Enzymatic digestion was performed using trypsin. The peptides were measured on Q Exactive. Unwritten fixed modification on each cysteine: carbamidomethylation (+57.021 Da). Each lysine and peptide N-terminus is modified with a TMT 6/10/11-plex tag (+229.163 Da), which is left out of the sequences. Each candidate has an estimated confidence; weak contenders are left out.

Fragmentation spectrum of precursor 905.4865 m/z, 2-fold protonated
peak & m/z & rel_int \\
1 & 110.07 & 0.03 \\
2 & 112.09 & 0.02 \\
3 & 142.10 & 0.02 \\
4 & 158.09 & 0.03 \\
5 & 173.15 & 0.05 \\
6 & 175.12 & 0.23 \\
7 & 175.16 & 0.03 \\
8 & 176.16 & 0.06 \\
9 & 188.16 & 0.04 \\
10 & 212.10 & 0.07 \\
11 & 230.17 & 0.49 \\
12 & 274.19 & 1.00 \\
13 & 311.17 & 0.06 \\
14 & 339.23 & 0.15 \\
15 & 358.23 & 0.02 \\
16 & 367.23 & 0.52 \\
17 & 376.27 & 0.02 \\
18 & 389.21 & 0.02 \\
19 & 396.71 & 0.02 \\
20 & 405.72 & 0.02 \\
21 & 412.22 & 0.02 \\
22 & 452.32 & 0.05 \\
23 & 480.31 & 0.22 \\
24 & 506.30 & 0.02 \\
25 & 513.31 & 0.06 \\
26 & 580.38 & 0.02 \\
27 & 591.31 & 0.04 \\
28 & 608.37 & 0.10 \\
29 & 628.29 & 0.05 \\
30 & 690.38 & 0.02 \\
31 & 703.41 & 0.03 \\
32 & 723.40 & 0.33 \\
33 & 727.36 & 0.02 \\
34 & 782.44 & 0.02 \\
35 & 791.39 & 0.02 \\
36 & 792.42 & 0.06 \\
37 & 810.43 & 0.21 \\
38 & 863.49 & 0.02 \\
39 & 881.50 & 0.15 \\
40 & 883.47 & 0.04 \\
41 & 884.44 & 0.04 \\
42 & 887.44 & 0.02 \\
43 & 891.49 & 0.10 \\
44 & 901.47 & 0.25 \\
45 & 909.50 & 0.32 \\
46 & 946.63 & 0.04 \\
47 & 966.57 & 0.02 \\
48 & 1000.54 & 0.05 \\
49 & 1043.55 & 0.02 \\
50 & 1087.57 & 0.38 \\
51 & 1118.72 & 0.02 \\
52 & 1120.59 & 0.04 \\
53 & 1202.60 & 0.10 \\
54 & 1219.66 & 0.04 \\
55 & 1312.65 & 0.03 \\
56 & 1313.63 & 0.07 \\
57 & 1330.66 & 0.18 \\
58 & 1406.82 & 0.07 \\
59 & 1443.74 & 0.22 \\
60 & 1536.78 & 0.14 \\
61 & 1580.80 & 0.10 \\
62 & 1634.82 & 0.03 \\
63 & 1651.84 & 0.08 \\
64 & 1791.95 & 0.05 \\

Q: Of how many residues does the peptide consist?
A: Residue count: 14.

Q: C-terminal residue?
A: Arginine, R.

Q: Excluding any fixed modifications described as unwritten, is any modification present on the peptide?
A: Negative.

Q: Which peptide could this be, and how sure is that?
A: HIQDSVPNVTTDVR
Confidence: almost certain, 99%
Close rivals: none close

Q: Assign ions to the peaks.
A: imm H 110.07, imm R-NH3 112.09, y1-NH3 158.09, y1 175.12, internal PN 212.10, cleaved tag 230.17, y2 274.19, internal VPN 311.17, a1 339.23, b1 367.23, y3 389.21, internal PNVT 412.22, a2 452.32, b2 480.31, a3 580.38, y5 591.31, b3 608.37, internal PNVTTD 628.29, y6 690.38, b4 723.40, a5 782.44, b5-H2O 792.42, b5 810.43, a6 881.50, y8-H2O 883.47, y8-NH3 884.44, b6-H2O 891.49, y8 901.47, b6 909.50, y9 1000.54, y10 1087.57, b8 1120.59, y11 1202.60, b9 1219.66, y12-H2O 1312.65, y12-NH3 1313.63, y12 1330.66, y13 1443.74, b12 1536.78

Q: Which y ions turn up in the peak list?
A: y1, y2, y3, y5, y6, y8, y9, y10, y11, y12 and y13.